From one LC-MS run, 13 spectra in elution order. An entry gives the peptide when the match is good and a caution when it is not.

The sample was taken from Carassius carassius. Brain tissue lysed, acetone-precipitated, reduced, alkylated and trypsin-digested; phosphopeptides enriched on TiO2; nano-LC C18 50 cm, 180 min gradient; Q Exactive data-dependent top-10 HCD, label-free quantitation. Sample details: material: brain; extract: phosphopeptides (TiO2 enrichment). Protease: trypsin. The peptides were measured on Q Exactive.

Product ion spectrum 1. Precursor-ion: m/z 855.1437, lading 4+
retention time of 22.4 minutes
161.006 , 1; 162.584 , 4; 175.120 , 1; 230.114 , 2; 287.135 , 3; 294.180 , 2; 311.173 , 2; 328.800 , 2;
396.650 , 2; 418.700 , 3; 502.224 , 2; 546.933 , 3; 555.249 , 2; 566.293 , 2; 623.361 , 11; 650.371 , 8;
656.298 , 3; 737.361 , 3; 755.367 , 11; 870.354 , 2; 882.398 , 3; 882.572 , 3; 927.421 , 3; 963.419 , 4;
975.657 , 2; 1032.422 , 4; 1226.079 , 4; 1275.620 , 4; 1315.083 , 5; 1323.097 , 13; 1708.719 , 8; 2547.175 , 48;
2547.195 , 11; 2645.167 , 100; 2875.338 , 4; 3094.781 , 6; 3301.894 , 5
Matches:
1. SAQASGATVPPVSGQQSNSQSPHSAEHS(+79.97)PHTLR [likely]
2. SAQASGATVPPVSGQQSNSQS(+79.97)PHSAEHSPHTLR [long shot]
Annotated peaks, assuming the first:
m/z 175.120: y1 +R
m/z 623.361: y5
m/z 927.421: y7 +HS(+79.97)
m/z 555.249: y14+++
m/z 2645.167: y24
m/z 1323.097: y24++
m/z 882.398: y24+++
m/z 287.135: b3 +SAQ
m/z 502.224: b6 +ASG
m/z 2547.195: y24-H3PO4
m/z 656.298: b8-H2O
m/z 755.367: b9-H2O
m/z 230.114: int. GAT
m/z 294.180: int. VPP
m/z 566.293: int. PPVSGQ

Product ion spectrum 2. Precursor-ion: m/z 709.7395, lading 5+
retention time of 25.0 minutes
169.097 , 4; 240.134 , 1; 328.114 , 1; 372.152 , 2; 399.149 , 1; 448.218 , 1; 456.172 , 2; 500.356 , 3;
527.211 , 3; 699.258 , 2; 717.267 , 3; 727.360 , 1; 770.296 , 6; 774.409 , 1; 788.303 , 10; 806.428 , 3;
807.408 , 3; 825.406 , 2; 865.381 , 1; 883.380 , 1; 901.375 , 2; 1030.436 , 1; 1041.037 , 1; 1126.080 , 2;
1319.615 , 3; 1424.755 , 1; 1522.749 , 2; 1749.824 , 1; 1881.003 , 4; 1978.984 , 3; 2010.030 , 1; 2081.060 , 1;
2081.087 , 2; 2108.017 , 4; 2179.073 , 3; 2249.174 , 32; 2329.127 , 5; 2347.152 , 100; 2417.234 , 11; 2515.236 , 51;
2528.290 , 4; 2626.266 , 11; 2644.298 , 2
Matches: unknown

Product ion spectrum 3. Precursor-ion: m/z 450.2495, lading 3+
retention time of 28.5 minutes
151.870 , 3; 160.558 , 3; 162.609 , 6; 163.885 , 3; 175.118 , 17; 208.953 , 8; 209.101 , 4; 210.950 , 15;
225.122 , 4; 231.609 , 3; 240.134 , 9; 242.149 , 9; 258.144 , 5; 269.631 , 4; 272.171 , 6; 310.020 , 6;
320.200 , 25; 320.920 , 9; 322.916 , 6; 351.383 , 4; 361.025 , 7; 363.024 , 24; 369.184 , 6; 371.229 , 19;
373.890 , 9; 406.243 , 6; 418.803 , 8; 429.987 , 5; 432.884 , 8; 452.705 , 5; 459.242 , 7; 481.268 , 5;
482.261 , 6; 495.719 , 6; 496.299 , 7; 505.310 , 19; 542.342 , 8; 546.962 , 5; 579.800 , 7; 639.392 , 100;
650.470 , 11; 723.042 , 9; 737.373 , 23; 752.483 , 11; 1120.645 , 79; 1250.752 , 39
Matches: unknown

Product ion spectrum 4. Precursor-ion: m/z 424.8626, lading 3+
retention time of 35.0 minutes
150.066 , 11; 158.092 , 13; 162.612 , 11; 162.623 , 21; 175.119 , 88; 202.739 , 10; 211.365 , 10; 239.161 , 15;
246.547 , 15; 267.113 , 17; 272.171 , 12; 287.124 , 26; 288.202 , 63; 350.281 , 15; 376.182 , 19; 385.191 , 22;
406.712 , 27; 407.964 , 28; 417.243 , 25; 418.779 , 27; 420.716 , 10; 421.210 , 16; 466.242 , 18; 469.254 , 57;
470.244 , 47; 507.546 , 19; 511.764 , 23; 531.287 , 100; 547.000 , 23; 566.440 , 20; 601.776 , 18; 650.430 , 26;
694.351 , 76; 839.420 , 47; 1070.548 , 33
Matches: no confident match

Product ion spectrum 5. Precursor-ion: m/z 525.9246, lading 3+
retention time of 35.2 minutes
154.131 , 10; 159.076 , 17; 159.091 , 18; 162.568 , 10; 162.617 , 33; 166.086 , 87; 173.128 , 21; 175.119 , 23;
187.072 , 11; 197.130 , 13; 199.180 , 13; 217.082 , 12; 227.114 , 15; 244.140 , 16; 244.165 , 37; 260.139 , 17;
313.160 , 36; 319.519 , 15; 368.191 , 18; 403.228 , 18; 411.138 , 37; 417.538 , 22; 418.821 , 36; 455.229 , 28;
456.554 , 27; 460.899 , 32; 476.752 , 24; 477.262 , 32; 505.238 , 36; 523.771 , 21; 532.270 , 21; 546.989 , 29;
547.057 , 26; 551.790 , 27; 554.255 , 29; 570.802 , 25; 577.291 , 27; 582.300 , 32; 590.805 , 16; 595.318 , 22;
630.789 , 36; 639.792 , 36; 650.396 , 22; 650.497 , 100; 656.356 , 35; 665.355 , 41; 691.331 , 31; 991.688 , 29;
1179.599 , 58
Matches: unidentified

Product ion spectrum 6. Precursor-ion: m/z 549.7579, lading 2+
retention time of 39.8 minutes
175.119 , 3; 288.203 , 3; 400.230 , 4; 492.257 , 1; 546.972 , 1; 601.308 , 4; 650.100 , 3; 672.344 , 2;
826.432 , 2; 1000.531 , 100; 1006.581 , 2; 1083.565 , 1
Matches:
1. LFS(+79.97)RDAPGR [very likely]
Annotated peaks:
m/z 175.119: y1 +R
m/z 400.230: y4 +APG
m/z 601.308: b5-H3PO4
m/z 672.344: b6-H3PO4
m/z 826.432: b8-H3PO4

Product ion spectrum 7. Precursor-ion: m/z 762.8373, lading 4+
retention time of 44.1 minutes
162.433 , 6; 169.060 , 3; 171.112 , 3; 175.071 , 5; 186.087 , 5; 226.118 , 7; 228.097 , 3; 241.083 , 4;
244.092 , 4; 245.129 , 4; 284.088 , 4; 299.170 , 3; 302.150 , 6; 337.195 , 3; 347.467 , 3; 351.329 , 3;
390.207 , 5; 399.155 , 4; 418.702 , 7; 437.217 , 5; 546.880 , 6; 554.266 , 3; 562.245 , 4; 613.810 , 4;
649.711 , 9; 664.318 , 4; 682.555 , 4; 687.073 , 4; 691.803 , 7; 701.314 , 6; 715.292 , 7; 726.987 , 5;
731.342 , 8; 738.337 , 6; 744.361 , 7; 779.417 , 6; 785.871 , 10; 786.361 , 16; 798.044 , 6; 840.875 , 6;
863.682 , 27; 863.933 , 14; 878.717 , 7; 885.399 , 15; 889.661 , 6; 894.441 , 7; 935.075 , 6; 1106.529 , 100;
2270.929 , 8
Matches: unknown

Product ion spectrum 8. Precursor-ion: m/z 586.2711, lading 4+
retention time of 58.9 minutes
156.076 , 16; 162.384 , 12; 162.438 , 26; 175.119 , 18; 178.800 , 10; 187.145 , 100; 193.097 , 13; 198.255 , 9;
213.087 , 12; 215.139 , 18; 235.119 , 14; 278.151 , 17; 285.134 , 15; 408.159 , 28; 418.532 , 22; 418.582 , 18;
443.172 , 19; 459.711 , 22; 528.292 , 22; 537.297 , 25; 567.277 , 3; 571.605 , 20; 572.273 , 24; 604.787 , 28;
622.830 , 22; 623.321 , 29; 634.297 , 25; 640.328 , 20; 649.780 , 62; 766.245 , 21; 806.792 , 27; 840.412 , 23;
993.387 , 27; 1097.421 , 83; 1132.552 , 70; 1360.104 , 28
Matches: no reliable match

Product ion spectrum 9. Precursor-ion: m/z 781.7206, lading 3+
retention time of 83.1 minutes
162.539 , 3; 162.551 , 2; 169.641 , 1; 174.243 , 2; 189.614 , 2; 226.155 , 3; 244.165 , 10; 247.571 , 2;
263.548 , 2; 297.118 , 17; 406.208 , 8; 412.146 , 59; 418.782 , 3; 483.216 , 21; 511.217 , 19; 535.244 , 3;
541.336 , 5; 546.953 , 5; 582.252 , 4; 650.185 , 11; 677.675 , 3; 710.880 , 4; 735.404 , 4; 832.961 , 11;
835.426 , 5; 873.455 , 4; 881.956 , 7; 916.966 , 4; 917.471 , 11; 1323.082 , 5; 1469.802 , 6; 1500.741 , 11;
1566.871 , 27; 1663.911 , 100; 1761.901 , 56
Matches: no confident match

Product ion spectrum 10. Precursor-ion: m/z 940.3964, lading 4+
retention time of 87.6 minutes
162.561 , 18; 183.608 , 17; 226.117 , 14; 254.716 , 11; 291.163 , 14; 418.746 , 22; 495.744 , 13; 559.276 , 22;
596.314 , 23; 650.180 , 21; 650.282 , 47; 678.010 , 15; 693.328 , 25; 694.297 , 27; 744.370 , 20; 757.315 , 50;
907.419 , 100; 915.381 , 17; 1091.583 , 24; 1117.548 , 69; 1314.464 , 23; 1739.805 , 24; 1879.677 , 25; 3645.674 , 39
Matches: none found

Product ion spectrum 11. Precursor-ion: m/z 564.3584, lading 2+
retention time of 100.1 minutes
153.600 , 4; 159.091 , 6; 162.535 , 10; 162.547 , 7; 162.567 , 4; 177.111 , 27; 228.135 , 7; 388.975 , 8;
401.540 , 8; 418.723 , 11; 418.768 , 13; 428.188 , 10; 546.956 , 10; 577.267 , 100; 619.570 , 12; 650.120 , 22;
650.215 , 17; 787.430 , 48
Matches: unknown

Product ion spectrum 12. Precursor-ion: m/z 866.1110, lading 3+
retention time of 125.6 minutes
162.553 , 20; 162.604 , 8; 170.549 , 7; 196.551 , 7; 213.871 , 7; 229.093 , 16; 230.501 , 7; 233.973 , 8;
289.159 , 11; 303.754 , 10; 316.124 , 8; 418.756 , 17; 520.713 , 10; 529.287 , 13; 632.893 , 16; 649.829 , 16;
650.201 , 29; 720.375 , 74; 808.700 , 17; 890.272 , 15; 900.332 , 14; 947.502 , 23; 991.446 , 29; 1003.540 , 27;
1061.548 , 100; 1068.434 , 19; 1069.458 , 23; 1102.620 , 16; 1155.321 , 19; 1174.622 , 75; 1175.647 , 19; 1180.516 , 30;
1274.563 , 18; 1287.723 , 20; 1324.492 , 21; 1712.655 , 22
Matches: none found

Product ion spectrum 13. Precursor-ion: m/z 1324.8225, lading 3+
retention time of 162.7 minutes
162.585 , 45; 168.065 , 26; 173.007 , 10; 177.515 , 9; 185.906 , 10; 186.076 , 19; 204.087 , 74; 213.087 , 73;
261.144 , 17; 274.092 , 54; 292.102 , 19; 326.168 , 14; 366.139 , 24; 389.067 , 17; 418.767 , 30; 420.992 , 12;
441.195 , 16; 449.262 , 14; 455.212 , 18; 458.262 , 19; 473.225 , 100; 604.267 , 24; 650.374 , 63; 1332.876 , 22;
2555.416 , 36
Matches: no reliable match